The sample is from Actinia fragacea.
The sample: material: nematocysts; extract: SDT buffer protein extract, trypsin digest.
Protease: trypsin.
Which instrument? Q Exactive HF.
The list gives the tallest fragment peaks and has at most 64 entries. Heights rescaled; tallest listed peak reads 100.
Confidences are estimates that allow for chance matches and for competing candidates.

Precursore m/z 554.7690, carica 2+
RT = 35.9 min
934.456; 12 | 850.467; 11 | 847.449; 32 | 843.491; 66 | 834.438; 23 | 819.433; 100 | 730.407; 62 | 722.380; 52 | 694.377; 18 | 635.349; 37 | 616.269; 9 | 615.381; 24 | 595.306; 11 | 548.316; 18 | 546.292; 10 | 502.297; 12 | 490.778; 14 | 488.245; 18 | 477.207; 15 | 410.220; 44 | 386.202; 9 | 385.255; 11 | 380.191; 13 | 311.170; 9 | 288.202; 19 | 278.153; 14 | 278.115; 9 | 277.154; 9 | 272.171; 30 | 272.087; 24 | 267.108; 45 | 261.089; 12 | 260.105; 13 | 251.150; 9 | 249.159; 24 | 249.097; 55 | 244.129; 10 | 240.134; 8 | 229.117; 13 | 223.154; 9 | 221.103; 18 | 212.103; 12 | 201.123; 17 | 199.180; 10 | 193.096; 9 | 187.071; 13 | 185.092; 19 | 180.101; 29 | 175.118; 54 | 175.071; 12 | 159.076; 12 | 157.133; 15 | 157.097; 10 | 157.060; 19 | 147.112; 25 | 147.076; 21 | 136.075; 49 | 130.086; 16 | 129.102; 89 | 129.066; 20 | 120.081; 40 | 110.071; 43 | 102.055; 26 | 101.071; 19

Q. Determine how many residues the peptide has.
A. It contains 10 residues.

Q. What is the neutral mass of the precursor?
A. Neutral mass: 1107.523 Da; formula: (m/z − 1.00728) × 2.

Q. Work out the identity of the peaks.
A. y1 +R 175.118 | y2 +P 272.171 | y3 +I 385.255 | y4 +Y 548.316 | y5 +S 635.349 | y6 +S 722.380 | y7 +P 819.433 | y7++ 410.220 | y8 +D 934.456 | b2 +SS 175.071 | b2-H2O 157.060 | b3-H2O 272.087 | a2 147.076 | Y immonium 136.075

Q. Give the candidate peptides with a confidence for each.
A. SSDPSSYIPR (confidence 0.99)
Another precursor seems to contribute: EHIDIVLDR/2 at m/z 555.30, with b2 267.108 | b3 380.191 | y4 502.297 | y5 615.381 | y6 730.407 | y7 843.491